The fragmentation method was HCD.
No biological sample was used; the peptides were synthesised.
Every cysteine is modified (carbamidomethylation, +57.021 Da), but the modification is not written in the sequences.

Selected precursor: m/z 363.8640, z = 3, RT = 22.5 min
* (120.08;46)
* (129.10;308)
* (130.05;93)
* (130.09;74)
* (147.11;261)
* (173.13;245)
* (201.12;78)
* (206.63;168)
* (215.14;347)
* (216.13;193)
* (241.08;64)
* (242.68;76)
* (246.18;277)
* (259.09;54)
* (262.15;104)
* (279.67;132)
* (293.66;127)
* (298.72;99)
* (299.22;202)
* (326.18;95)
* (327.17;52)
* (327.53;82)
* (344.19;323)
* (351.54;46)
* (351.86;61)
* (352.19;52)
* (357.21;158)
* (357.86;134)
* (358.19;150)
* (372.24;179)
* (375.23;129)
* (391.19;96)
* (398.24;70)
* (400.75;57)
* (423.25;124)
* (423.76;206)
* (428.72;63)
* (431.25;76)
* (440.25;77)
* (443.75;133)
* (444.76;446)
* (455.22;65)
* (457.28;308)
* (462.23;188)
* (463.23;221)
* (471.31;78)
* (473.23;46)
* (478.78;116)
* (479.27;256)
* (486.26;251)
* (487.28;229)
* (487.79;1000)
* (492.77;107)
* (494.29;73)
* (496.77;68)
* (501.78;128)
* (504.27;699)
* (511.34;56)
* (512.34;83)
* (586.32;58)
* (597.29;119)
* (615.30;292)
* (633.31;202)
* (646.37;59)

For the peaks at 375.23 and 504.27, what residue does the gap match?
A gap of 129.04 fits glutamate (E), residue mass 129.04.

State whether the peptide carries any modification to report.
No modifications to list.

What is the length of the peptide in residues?
A total of 9 residues.

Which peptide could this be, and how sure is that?
SKQLEEEVK (prob. 99%)

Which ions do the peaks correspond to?
129.10 = y1-H2O, 130.09 = y1-NH3, 147.11 = y1, 216.13 = b2, 241.08 = int(EE-H2O), 246.18 = y2, 259.09 = int(EE), 293.66 = b5++, 326.18 = b3-H2O, 327.17 = b3-NH3, 344.19 = b3, 357.21 = y3-H2O, 357.86 = parent-H2O+++, 358.19 = parent-NH3+++, 375.23 = y3, 428.72 = y7-H2O++, 440.25 = b4-NH3, 457.28 = b4, 463.23 = b8-H2O++, 486.26 = y4-H2O, 492.77 = y8-H2O++, 501.78 = y8++, 504.27 = y4, 586.32 = b5, 615.30 = y5-H2O, 633.31 = y5

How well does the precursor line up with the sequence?
The error is -1.1 ppm relative to the theoretical m/z of 363.8644.

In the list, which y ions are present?
y1, y2, y3, y4, y5 and y8.